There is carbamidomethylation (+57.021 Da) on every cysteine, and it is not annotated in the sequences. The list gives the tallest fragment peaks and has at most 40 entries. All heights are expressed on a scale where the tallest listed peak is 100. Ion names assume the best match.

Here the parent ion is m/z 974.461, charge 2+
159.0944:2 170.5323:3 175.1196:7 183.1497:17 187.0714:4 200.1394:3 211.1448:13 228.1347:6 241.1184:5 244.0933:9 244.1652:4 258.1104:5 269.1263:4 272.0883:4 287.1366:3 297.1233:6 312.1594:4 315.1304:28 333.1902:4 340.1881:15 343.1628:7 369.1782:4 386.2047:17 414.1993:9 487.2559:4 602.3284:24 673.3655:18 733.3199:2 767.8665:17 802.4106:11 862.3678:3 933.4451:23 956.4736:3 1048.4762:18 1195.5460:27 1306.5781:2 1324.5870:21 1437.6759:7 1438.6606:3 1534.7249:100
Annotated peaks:
175.12	y1 +R
333.19	y3 +SA
602.33	y6 +PAT
673.37	y7 +A
802.41	y8 +E
933.45	y9 +M
1048.48	y10 +D
1195.55	y11 +F
1324.59	y12 +E
1437.68	y13 +L
1534.72	y14 +P
767.87	y14^2
187.07	b2 +AD
258.11	b3 +A
315.13	b4 +G
414.20	b5 +V
1306.58	y12-H2O
297.12	b4-H2O
287.14	a4
386.20	a5
183.15	PL-CO internal
211.14	PL internal
228.13	AGV internal
244.09	DAG internal
340.19	PLE internal
343.16	DAGV internal
369.18	EAPA internal
487.26	PLEF internal
733.32	PLEFDM internal
Best candidate: ADAGVPLEFDMEAPATSAR
Confidence: 0.99
Modified residues: none | Elemental formula: C83H130N22O30S | Calculated monoisotopic mass: 1946.9044 Da | Share of listed intensity explained: 92% | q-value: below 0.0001 | Neutral mass: 1946.907 Da

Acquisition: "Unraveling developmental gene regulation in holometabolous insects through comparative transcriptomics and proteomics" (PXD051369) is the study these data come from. Derived from Bombyx mori. Experimental condition: material: whole animal; time: pupa, day 3 post-pupation; stage: pupa. Digestion of the proteins employed trypsin. Spectra were recorded on Orbitrap Exploris 480 using HCD fragmentation.